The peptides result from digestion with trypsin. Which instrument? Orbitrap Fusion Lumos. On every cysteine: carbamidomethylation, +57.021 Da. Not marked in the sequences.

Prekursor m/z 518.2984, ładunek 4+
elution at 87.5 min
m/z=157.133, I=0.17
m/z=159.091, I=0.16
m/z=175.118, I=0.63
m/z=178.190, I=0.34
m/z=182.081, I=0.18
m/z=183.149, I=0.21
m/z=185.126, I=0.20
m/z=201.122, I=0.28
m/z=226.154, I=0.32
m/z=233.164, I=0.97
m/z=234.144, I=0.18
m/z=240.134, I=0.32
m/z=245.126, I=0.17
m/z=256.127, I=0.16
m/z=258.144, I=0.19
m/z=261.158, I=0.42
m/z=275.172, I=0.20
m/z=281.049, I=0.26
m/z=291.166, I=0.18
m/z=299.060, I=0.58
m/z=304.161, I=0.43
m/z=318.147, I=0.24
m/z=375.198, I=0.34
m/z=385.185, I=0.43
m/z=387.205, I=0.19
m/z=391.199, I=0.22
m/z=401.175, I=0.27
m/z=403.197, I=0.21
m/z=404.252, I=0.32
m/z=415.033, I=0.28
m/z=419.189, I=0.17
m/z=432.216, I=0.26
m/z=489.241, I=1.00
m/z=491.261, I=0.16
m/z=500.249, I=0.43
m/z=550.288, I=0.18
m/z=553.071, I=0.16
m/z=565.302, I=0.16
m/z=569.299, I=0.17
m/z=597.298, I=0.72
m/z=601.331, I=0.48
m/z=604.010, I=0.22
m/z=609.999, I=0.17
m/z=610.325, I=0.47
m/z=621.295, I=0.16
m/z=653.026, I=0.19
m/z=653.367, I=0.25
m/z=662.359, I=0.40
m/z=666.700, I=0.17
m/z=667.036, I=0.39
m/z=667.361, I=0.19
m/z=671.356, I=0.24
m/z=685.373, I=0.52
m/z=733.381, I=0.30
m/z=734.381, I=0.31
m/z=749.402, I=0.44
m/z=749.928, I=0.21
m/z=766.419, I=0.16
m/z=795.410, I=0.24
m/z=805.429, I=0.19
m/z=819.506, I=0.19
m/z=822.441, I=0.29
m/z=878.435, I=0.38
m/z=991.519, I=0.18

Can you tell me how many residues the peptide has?
Length: 18 residues.

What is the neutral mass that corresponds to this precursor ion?
The calculation (m/z − 1.00728) × 4 returns 2069.164 Da.

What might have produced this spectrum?
IFLAQKPAPLLESPFKDR (prob. 0.99)

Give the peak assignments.
175.118 = y1 | 565.302 = y4 | 662.359 = y5 | 749.402 = y6 | 375.198 = y6++ | 878.435 = y7 | 991.519 = y8 | 601.331 = y10++ | 685.373 = y12++ | 604.010 = y16+++ | 653.026 = y17+++ | 261.158 = b2 | 233.164 = a2

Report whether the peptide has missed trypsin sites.
Missed cleavage count: 1; located after K16.

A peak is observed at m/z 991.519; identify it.
Peak m/z 991.519 -> y8: the last 8 residues (LESPFKDR), charge 1+.

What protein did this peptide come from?
AP-3 complex subunit beta-1 (AP3B1, O00203), residues 597 to 614.

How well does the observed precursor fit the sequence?
The calculated m/z is 518.2991, so the error is -1.4 ppm.